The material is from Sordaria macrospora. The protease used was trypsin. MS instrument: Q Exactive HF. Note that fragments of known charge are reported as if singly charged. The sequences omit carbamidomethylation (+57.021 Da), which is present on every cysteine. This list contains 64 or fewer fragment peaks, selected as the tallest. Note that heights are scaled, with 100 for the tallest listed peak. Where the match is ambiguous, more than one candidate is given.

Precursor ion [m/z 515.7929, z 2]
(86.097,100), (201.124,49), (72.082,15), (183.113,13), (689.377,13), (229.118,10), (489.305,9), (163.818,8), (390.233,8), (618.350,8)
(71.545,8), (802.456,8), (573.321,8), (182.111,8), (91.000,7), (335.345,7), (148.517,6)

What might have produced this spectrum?
EVLAEVGSVK
Est. probability: 99%
Other candidates: none

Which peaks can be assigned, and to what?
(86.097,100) immonium L/I, (201.124,49) a2, (72.082,15) immonium V, (183.113,13) ?, (689.377,13) y7, (229.118,10) b2, (489.305,9) y5, (163.818,8) ?, (390.233,8) y4, (618.350,8) y6
(71.545,8) ?, (802.456,8) y8, (573.321,8) ?, (182.111,8) ?, (91.000,7) ?, (335.345,7) ?, (148.517,6) ?

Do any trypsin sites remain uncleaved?
No missed sites.

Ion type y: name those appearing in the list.
y4, y5, y6, y7 and y8.

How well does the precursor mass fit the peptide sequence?
With a calculated m/z of 515.7926, the error comes to +0.6 ppm.

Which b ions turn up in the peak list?
b2.